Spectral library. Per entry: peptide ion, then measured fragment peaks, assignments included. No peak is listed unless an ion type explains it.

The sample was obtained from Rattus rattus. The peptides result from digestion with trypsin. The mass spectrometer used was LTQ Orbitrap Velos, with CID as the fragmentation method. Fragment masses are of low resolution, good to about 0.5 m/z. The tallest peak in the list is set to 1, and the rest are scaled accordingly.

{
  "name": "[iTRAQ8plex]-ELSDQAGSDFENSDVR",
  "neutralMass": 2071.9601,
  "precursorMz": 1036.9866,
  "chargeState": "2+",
  "peak_list": [[434.2,0.49,"b1+"],[519.4,0.07,"a2+"],[547.3,0.21,"b2+"],[590.3,0.20,"y5+"],[616.3,0.08,"b3-H2O+"],[634.3,0.12,"b3+"],[719.5,0.09,"y6+"],[731.5,0.12,"b4-H2O+"],[749.4,0.99,"b4+"],[750.5,0.20,"b4+ M+1"],[866.4,1.00,"y7+"],[867.4,0.39,"y7+ M+1"],[877.6,0.33,"b5+"],[878.5,0.07,"b5+ M+1"],[948.5,0.27,"b6+"],[949.5,0.12,"b6+ M+1"],[1005.6,0.22,"b7+"],[1068.5,0.10,"y9+"],[1069.5,0.08,"y9+ M+1"],[1125.5,0.43,"y10+"],[1126.5,0.22,"y10+ M+1"],[1190.5,0.07,"b9-NH3+"],[1196.6,0.31,"y11+"],[1197.5,0.24,"y11+ M+1"],[1207.5,0.98,"b9+"],[1208.6,0.33,"b9+ M+1"],[1306.6,0.20,"y12-H2O+"],[1324.6,0.49,"y12+"],[1325.6,0.31,"y12+ M+1"],[1354.7,0.07,"b10+"],[1439.7,0.17,"y13+"],[1440.7,0.11,"y13+ M+1"],[1483.7,0.17,"b11+"],[1484.7,0.07,"b11+ M+1"],[1508.7,0.08,"y14-H2O+"],[1526.7,0.31,"y14+"],[1527.6,0.25,"y14+ M+1"],[1639.8,0.44,"y15+"],[1640.7,0.45,"y15+ M+1"],[1782.8,0.11,"b14-NH3+"],[1799.8,0.57,"b14+"],[1800.8,0.53,"b14+ M+1"]]
}
Confidence: near certain, 99%